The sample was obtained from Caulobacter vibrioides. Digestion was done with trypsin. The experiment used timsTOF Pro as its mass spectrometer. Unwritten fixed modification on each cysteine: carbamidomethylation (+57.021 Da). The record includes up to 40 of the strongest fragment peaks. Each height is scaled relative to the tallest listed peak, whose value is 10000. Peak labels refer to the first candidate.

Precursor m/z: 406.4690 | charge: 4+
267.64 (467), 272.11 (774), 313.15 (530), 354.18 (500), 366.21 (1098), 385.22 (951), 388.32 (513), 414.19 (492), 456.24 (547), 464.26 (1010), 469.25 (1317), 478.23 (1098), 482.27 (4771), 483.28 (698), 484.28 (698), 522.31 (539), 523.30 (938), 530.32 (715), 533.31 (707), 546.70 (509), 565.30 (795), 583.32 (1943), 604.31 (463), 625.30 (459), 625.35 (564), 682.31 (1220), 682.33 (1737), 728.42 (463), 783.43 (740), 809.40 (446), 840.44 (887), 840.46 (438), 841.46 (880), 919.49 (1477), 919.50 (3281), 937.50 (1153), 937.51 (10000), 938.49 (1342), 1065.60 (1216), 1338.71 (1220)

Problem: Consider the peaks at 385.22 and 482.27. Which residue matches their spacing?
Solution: Measured gap 97.05 versus residue mass 97.05: a match to proline (P).

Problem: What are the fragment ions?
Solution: 385.22 y3, 456.24 internal PGSIT, 464.26 y4-H2O, 469.25 y9++, 482.27 y4, 533.31 y10++, 583.32 y5, 604.31 y11-H2O++, 783.43 b7, 840.44 b8, 840.46 y8, 919.50 y9-H2O, 937.51 y9, 1065.60 y10, 1338.71 y12

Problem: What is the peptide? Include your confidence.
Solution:
1. GQVLCKPGSITPHTK | 99%

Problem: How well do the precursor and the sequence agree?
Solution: The calculated value is m/z 406.4725, and the resulting error is -8.7 ppm.

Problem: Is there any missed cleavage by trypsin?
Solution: The peptide contains none.

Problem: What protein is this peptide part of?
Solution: Elongation factor Tu (tufA, Q99QM0), residues 292 to 306.